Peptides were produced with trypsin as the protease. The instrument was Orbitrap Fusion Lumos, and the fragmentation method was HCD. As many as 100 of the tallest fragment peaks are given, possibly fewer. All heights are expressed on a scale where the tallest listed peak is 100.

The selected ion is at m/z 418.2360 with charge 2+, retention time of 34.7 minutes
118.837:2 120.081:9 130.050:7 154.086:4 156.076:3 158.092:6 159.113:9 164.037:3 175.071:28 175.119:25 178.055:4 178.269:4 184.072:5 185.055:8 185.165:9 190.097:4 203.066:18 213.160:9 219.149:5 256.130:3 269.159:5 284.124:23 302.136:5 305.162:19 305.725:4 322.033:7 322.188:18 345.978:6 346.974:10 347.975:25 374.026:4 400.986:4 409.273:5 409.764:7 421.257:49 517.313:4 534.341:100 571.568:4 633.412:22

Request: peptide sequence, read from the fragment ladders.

Precursor m/z 418.2360 at 2+ works out to 834.457 Da neutral mass.

y series, read from the C-terminus, beginning at water plus a proton (19.018):
y1 175.119: +156.101 = R
y2 322.188: +147.069 = F
y3 421.257: +99.069 = V
y4 534.341: +113.084 = L/I
y5 633.412: +99.071 = V
Subtract the last y ion from the whole peptide (MH+): 202.05 = a mass that would fit D + S

b series from the N-terminal end, starting value H+ (1.007):
b2 203.066: +202.059 = a mass that would fit A + M, or D + S
b3 302.136: +99.070 = V

Together the steps give [202.059]VLVFR, with each open stretch written as its mass. Read L as L or I.

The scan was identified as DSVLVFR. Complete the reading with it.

Gap 202.059 -> DS (202.059)
Total: 834.460 Da calculated, 834.457 Da from the precursor.

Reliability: 0.99
Peak assignments: 120.081 [imm F]; 158.092 [y(1)-NH3]; 175.071 [a(2)]; 175.119 [y(1)]; 185.055 [b(2)-H2O]; 185.165 [int. VL-CO]; 203.066 [b(2)]; 213.160 [int. VL]; 284.124 [b(3)-H2O]; 302.136 [b(3)]; 305.162 [y(2)-NH3]; 322.188 [y(2)]; 421.257 [y(3)]; 517.313 [y(4)-NH3]; 534.341 [y(4)]; 633.412 [y(5)]